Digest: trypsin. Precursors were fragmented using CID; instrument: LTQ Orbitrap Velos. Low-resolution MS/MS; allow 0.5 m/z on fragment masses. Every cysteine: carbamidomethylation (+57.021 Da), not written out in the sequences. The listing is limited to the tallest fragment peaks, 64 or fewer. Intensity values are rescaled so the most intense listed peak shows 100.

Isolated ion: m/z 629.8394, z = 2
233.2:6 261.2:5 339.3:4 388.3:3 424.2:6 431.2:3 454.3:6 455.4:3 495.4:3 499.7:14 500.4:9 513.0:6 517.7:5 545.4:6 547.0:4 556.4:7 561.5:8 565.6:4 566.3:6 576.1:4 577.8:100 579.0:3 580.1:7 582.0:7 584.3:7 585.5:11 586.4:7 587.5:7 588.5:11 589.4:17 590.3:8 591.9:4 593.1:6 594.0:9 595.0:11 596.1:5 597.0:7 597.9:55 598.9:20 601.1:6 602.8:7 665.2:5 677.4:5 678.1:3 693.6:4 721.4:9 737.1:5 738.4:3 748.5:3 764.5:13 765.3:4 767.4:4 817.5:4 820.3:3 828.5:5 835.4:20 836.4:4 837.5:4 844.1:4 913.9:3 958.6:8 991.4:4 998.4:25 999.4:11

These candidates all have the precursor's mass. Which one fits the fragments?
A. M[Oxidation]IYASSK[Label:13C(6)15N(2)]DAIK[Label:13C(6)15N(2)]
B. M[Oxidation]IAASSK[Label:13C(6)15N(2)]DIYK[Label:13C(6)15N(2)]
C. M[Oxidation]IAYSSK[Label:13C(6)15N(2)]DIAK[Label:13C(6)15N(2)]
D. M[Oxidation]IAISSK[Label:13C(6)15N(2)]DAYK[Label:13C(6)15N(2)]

A; M[Oxidation]IYASSK[Label:13C(6)15N(2)]DAIK[Label:13C(6)15N(2)]. Number of matched b and y ions: 14 for A, 6 for B, 12 for C and 4 for D.

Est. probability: 0.99
Assignments: 233.2 = a2, 261.2 = b2, 424.2 = b3, 454.3 = y4, 499.7 = y9++, 677.4 = y6, 764.5 = y7, 765.3 = y7 M+1, 835.4 = y8, 836.4 = y8 M+1, 991.4 = b9, 998.4 = y9, 999.4 = y9 M+1